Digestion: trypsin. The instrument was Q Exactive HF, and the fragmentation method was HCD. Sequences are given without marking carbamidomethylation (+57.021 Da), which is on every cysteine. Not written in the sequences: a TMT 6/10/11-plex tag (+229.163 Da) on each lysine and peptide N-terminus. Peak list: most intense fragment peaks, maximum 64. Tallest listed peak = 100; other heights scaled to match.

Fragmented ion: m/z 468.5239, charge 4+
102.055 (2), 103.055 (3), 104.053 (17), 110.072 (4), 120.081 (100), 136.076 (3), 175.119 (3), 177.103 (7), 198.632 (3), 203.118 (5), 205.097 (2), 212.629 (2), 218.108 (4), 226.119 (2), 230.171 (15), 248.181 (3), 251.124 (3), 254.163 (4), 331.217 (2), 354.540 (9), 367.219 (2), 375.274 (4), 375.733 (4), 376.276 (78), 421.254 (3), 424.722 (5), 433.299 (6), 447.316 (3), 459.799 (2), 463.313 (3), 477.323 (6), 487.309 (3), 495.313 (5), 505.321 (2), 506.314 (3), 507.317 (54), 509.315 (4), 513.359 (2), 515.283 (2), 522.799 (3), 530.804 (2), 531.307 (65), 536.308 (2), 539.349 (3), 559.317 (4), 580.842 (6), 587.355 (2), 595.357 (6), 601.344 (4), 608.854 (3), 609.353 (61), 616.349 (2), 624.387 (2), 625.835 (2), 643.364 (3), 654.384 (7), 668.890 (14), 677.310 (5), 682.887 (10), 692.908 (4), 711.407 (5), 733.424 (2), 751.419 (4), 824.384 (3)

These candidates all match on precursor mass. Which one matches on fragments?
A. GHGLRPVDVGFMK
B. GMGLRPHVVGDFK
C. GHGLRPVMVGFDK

A: GHGLRPVDVGFMK. b and y ions matched in the spectrum: 12 for A, 2 for B and 3 for C.

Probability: 99%
Fragment annotation: y1 (376.28) | y2 (507.32) | y2^2+ (254.16) | y3 (654.38) | y4 (711.41) | b2^2+ (212.63) | b5^2+ (375.73) | b8^2+ (531.31) | b8^3+ (354.54) | b9^2+ (580.84) | b10^2+ (609.35) | b11^2+ (682.89) | b5-17^2+ (367.22) | b8-17^2+ (522.80) | int. GF-28 (177.10) | int. GF (205.10) | imm. M (104.05) | imm. H (110.07) | imm. F (120.08) | tag ion (230.17)